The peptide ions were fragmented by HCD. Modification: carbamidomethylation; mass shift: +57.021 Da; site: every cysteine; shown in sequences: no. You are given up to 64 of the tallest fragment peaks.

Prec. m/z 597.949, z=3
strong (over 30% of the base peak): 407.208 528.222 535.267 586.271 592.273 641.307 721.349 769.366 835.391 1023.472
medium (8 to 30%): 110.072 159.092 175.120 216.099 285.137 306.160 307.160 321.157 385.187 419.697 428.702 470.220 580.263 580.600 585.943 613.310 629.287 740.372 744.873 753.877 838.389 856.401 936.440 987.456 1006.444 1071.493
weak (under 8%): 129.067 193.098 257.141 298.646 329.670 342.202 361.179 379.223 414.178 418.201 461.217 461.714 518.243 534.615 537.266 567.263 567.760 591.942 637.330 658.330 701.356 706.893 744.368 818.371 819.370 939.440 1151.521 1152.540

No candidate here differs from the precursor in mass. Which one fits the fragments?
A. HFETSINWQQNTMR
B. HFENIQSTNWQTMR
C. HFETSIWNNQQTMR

Option B: HFENIQSTNWQTMR.

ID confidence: 99%
Peak identities: [(175.120, "y1 +R"), (306.160, "y2 +M"), (407.208, "y3 +T"), (535.267, "y4 +Q"), (721.349, "y5 +W"), (361.179, "y5(2+)"), (835.391, "y6 +N"), (418.201, "y6(2+)"), (936.440, "y7 +T"), (1023.472, "y8 +S"), (1151.521, "y9 +Q"), (285.137, "b2 +HF"), (414.178, "b3 +E"), (528.222, "b4 +N"), (641.307, "b5 +I"), (321.157, "b5(2+)"), (769.366, "b6 +Q"), (385.187, "b6(2+)"), (856.401, "b7 +S"), (428.702, "b7(2+)"), (1071.493, "b9 +TN"), (629.287, "b10(2+) +W"), (518.243, "y4-NH3"), (818.371, "y6-NH3"), (1006.444, "y8-NH3"), (567.263, "y9-H2O(2+)"), (567.760, "y9-NH3(2+)"), (819.370, "y13-NH3(2+)"), (838.389, "b7-H2O"), (419.697, "b7-H2O(2+)"), (939.440, "b8-H2O"), (470.220, "b8-H2O(2+)"), (257.141, "a2"), (613.310, "a5"), (591.942, "parent-H2O(3+)"), (592.273, "parent-NH3(3+)"), (216.099, "int. QS"), (110.072, "immonium H"), (159.092, "immonium W")]